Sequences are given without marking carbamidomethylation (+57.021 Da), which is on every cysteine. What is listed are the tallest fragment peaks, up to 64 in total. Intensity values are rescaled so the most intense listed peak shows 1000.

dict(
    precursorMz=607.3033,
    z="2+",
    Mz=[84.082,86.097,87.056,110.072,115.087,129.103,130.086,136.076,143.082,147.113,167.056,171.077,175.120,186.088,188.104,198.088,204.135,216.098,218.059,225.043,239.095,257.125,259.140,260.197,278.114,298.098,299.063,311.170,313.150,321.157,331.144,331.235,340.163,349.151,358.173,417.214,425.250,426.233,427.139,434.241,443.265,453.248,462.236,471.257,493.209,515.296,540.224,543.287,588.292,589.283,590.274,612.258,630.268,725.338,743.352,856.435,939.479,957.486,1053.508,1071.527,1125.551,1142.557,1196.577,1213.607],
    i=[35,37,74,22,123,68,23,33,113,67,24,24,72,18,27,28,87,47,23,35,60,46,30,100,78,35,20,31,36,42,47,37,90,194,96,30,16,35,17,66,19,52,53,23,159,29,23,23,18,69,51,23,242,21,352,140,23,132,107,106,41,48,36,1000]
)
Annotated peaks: 147.11: y1 | 204.14: y2 | 493.21: y4 | 630.27: y5 | 743.35: y6 | 856.44: y7 | 957.49: y8 | 1071.53: y9 | 1142.56: y10 | 143.08: b2 | 257.13: b3 | 358.17: b4 | 471.26: b5 | 129.10: y1-H2O | 130.09: y1-NH3 | 612.26: y5-H2O | 725.34: y6-H2O | 939.48: y8-H2O | 1053.51: y9-H2O | 340.16: b4-H2O | 453.25: b5-H2O | 115.09: a2 | 443.27: a5 | 1213.61: prec | 186.09: internal AN | 188.10: internal NT-CO | 198.09: internal NT-H2O | 216.10: internal NT | 298.10: internal HC | 427.14: internal HCE | 540.22: internal IHCE | 84.08: immonium K-NH3 | 86.10: immonium L/I | 87.06: immonium N | 110.07: immonium H
Suggested sequence: AANTIIHCEGK, 99%
Modifications: only the fixed ones | Calculated mass: 1212.5921 Da | Mass error: -0.0 ppm | Intensity explained: 72% | Cleavages seen: 9 of 10 | Stretches of unproven order: C8-E9

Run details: The sample was obtained from Enterobacter cloacae. The sample: strain: ATCC 23355; material: cell lysate; extract: streptavidin enrichment of click-labelled proteins. Digested with trypsin. The data come from Q Exactive Plus. Fragment peaks have been charge-reduced to 1+ wherever their charge could be determined.